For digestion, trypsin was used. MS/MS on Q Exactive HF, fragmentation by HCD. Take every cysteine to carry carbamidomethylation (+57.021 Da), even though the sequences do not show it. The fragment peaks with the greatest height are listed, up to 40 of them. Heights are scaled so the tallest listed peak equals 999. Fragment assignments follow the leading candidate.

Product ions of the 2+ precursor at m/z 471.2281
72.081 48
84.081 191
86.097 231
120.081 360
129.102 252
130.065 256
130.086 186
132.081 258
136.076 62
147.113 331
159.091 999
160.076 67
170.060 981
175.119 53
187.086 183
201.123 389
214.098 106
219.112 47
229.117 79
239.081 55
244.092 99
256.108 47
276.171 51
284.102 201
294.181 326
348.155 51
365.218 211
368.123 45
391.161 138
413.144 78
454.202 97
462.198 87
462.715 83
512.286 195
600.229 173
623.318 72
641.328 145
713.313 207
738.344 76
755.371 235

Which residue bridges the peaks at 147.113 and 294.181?
The spacing comes out at 147.068. That corresponds to phenylalanine (F), residue mass 147.068.

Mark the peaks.
147.113: y1
294.181: y2
365.218: y3
512.286: y4
641.328: y5
755.371: y6
129.102: y1-18
130.086: y1-17
276.171: y2-18
623.318: y5-18
738.344: y6-17
284.102: b2-17
413.144: b3-17
462.715: parent-17^2+
219.112: internal FA
244.092: internal NE
348.155: internal EFA
391.161: internal NEF
462.198: internal NEFA
84.081: immonium K-17
120.081: immonium F
159.091: immonium W

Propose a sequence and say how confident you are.
WNEFAFK
Confidence in the match: 99%

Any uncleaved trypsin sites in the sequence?
No missed sites.

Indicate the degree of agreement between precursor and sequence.
The theoretical value, m/z 471.2294, yields a relative error of -2.8 ppm.